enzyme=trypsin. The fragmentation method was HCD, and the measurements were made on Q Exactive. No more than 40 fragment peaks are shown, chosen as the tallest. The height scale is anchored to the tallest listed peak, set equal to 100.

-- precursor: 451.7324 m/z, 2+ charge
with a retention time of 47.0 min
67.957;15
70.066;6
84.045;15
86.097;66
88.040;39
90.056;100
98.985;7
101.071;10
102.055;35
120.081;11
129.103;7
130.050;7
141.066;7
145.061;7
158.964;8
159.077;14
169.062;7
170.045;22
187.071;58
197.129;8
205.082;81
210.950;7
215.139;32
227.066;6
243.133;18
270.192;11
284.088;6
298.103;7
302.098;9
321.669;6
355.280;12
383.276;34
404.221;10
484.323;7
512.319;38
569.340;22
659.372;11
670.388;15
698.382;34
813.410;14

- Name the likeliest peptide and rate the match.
  RLLEGEDA
Reliability: 0.99

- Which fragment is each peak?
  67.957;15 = ?
70.066;6 = ?
84.045;15 = imm. E-H2O
86.097;66 = imm. L/I
88.040;39 = imm. D
90.056;100 = y1
98.985;7 = ?
101.071;10 = ?
102.055;35 = imm. E
120.081;11 = ?
129.103;7 = ?
130.050;7 = ?
141.066;7 = ?
145.061;7 = ?
158.964;8 = ?
159.077;14 = ?
169.062;7 = ?
170.045;22 = ?
187.071;58 = y2-H2O
197.129;8 = ?
205.082;81 = y2
210.950;7 = ?
215.139;32 = int LE-CO
227.066;6 = ?
243.133;18 = int LE
270.192;11 = b2
284.088;6 = int GED-H2O
298.103;7 = ?
302.098;9 = int GED
321.669;6 = ?
355.280;12 = a3
383.276;34 = b3
404.221;10 = ?
484.323;7 = a4
512.319;38 = b4
569.340;22 = b5
659.372;11 = ?
670.388;15 = a6
698.382;34 = b6
813.410;14 = b7

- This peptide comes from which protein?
  Keratin, type I cytoskeletal 14 (KRT14, P02533, Homo sapiens), residues 417 to 424 (other genes whose proteins hold it: 2).

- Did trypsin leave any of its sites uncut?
  1: after R1.

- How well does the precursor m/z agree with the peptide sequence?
  theoretical_mz=451.7325; error=-0.3 ppm.